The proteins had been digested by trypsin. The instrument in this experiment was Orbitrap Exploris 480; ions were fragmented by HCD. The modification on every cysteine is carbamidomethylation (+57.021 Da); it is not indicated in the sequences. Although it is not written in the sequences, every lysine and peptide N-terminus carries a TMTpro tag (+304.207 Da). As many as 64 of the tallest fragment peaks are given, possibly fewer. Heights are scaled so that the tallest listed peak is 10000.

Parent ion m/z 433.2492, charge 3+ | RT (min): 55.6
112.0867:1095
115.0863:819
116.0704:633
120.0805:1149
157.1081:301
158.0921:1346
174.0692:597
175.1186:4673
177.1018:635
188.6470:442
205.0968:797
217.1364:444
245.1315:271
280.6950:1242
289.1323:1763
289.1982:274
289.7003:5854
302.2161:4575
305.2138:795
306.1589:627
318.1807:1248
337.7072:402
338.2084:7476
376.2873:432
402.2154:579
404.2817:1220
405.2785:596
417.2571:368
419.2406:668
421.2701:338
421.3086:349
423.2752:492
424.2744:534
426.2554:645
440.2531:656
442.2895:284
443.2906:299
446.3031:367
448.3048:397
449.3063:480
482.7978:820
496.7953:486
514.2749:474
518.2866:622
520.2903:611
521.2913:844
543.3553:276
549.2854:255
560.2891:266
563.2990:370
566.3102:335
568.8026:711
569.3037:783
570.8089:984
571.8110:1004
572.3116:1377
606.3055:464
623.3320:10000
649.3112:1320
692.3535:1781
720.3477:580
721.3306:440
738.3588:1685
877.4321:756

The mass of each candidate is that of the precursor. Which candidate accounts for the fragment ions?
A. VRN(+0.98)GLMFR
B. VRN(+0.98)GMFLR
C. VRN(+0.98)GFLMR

Final answer: C, VRN(+0.98)GFLMR.

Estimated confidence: confident, 99%
Identified fragments:
imm R-NH3: 112.09
imm F: 120.08
y1-H2O: 157.11
y1-NH3: 158.09
y1: 175.12
int GF-CO: 177.10
int GF: 205.10
int LM-CO: 217.14
int LM: 245.13
b2(2+): 280.70
y2-NH3: 289.13
tag ion: 305.21
y2: 306.16
int GFL: 318.18
b3(2+): 338.21
a1: 376.29
y3-NH3: 402.22
b1: 404.28
y3: 419.24
b5(2+): 440.25
b6(2+): 496.80
b2-NH3: 543.36
y4-NH3: 549.29
y4: 566.31
y5-NH3: 606.31
y5: 623.33
y6-NH3: 721.33
y6: 738.36
y7-NH3: 877.43